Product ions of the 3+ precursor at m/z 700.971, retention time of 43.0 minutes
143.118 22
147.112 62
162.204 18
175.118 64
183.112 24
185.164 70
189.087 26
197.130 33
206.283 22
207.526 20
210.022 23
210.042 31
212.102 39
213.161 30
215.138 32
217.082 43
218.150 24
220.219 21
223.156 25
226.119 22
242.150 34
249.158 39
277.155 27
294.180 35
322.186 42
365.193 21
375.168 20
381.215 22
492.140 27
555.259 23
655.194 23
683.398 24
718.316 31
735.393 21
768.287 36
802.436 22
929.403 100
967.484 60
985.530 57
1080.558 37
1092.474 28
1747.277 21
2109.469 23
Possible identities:
1. IC[+57.0215]DTDYIQYPNYC[+71.0371]SFK [90%]
Modified residues: carbamidomethylation on C2 and propionamide on C13
Calculated mass: 2099.8969 Da
Share of listed intensity explained: 29%
Backbone bonds with an ion: 8 of 15
From protein: Acrosin-binding protein (ACRBP, Q8NEB7)
Taxon: Homo sapiens
Measured neutral mass: 2099.891 Da
Order not fixed by the main ion series: I1-Y6, I7-Q8, P10-N11
Peak labels: y(1) (147.112) | y(2) (294.180) | y(3) (381.215) | y(4) (555.259) | y(5) (718.316) | y(7) (929.403) | y(8) (1092.474) | b(6) (768.287) | y(2)-NH3 (277.155) | int. YPN (375.168) | int. C[+57.0215]DTD (492.140)

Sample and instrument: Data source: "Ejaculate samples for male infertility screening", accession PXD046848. The material is from Homo sapiens. Conditions of this sample: material: spermatozoa; clinical group: healthy normozoospermic fertile. Digested with trypsin. Acquisition was done on Q Exactive HF.